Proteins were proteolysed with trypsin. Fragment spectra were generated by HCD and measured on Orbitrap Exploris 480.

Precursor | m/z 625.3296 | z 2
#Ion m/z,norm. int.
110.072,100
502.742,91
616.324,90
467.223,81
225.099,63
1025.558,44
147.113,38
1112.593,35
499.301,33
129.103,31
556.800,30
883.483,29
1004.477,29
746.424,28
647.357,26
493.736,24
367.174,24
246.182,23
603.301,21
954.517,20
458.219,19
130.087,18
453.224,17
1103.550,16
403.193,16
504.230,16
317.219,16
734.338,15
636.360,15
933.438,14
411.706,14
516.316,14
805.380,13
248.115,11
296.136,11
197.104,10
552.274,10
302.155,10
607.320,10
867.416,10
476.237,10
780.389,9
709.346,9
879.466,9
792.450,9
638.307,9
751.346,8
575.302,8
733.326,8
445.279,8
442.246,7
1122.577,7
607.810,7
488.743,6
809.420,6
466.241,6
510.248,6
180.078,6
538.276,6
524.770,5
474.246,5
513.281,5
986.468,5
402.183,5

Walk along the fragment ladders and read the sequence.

Precursor m/z 625.3296, charge 2+, neutral mass 1248.645 Da.

y ladder from the C-terminus, baseline water + proton = 19.018:
y1 147.113: +128.095 = K
y2 246.182: +99.069 = V
y3 317.219: +71.037 = A
y4 445.279: +128.060 = Q
y5 516.316: +71.037 = A
y6 647.357: +131.041 = M
y7 746.424: +99.067 = V
y8 883.483: +137.059 = H
y9 954.517: +71.034 = A
y10 1025.558: +71.041 = A
y11 1112.593: +87.035 = S
Last y -> MH+ (whole peptide): 137.06 = H

b series | from N-terminus | start H+ (1.007):
b2 225.099: +224.092 = tentatively H + S, order unknown
b3 296.136: +71.037 = A
b4 367.174: +71.038 = A
b5 504.230: +137.056 = H
b6 603.301: +99.071 = V
b7 734.338: +131.037 = M
b8 805.380: +71.042 = A
b9 933.438: +128.058 = Q
b10 1004.477: +71.039 = A
b11 1103.550: +99.073 = V
Between the last b ion and the whole peptide (MH+ - H2O): 128.09 = K

The matching peptide is HSAAHVMAQAVK; 1248.640 Da is its calculated mass.

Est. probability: 99%
Assignments:
147.113 y1
246.182 y2
317.219 y3
445.279 y4
516.316 y5
647.357 y6
746.424 y7
883.483 y8
442.246 y8(2+)
954.517 y9
1025.558 y10
513.281 y10(2+)
1112.593 y11
556.800 y11(2+)
225.099 b2
296.136 b3
367.174 b4
504.230 b5
603.301 b6
302.155 b6(2+)
734.338 b7
805.380 b8
403.193 b8(2+)
933.438 b9
467.223 b9(2+)
1004.477 b10
502.742 b10(2+)
1103.550 b11
552.274 b11(2+)
129.103 y1-H2O
130.087 y1-NH3
458.219 b9-H2O(2+)
986.468 b10-H2O
493.736 b10-H2O(2+)
197.104 a2
476.237 a5
616.324 p-H2O(2+)
402.183 int MAQA
110.072 immonium H